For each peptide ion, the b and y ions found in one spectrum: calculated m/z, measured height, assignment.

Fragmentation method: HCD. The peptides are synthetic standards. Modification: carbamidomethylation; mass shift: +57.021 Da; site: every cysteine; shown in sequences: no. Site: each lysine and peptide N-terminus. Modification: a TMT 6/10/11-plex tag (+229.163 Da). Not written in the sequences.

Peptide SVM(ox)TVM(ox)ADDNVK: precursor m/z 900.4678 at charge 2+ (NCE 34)
m/z: 317.202 | I: 52 = b1; m/z: 376.276 | I: 94 = y1; m/z: 416.271 | I: 55 = b2; m/z: 475.344 | I: 21 = y2; m/z: 563.306 | I: 16 = b3; m/z: 589.387 | I: 100 = y3
m/z: 664.354 | I: 14 = b4; m/z: 704.414 | I: 61 = y4; m/z: 763.422 | I: 24 = b5; m/z: 819.441 | I: 23 = y5; m/z: 890.478 | I: 32 = y6; m/z: 1037.513 | I: 13 = y7
m/z: 1096.522 | I: 7 = b8; m/z: 1136.582 | I: 9 = y8; m/z: 1211.549 | I: 6 = b9

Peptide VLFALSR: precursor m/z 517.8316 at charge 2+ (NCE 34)
m/z: 175.119 | I: 68 = y1; m/z: 262.151 | I: 5 = y2; m/z: 329.239 | I: 47 = b1; m/z: 375.235 | I: 2 = y3; m/z: 442.323 | I: 31 = b2; m/z: 446.272 | I: 11 = y4
m/z: 589.391 | I: 43 = b3; m/z: 593.341 | I: 29 = y5; m/z: 660.428 | I: 100 = b4; m/z: 706.425 | I: 67 = y6; m/z: 773.512 | I: 51 = b5; m/z: 860.544 | I: 29 = b6

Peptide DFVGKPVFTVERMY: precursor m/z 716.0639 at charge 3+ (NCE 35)
m/z: 182.081 | I: 6 = y1; m/z: 313.122 | I: 8 = y2; m/z: 345.197 | I: 36 = b1; m/z: 469.223 | I: 23 = y3; m/z: 492.266 | I: 17 = b2; m/z: 503.310 | I: 100 = b5++
m/z: 551.837 | I: 5 = b6++; m/z: 591.334 | I: 15 = b3; m/z: 601.371 | I: 48 = b7++; m/z: 648.355 | I: 8 = b4; m/z: 674.905 | I: 25 = b8++; m/z: 725.429 | I: 36 = b9++
m/z: 749.918 | I: 10 = y10++; m/z: 774.963 | I: 20 = b10++; m/z: 778.429 | I: 18 = y11++; m/z: 798.381 | I: 10 = y6; m/z: 827.963 | I: 8 = y12++; m/z: 839.484 | I: 32 = b11++
m/z: 901.497 | I: 22 = y13++; m/z: 945.450 | I: 13 = y7; m/z: 1141.571 | I: 47 = y9; m/z: 1555.850 | I: 5 = y11

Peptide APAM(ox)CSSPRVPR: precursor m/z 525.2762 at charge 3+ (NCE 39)
m/z: 175.119 | I: 77 = y1; m/z: 272.172 | I: 30 = y2; m/z: 301.207 | I: 87 = b1; m/z: 312.701 | I: 27 = y5++; m/z: 356.217 | I: 12 = y6++; m/z: 371.240 | I: 15 = y3
m/z: 398.260 | I: 3 = b2; m/z: 399.733 | I: 27 = y7++; m/z: 469.297 | I: 100 = b3; m/z: 479.748 | I: 22 = y8++; m/z: 616.333 | I: 27 = b4; m/z: 624.394 | I: 5 = y5
m/z: 637.311 | I: 27 = y11++; m/z: 700.355 | I: 8 = b11++

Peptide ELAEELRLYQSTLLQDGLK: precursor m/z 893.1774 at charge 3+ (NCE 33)
m/z: 376.276 | I: 25 = y1; m/z: 546.381 | I: 100 = y3; m/z: 661.408 | I: 25 = y4; m/z: 801.419 | I: 25 = b5; m/z: 888.491 | I: 50 = b13++; m/z: 939.057 | I: 50 = y14++
m/z: 945.033 | I: 25 = b14++; m/z: 1066.575 | I: 75 = b16++

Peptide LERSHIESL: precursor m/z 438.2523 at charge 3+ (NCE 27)
m/z: 110.071 | I: 1 = imm(H); m/z: 132.102 | I: 22 = y1; m/z: 219.134 | I: 30 = y2; m/z: 314.703 | I: 1 = b3++; m/z: 348.177 | I: 1 = y3; m/z: 358.219 | I: 1 = b4++
m/z: 426.748 | I: 63 = b5++; m/z: 483.290 | I: 32 = b6++; m/z: 547.811 | I: 100 = b7++; m/z: 591.327 | I: 55 = b8++; m/z: 852.489 | I: 1 = b5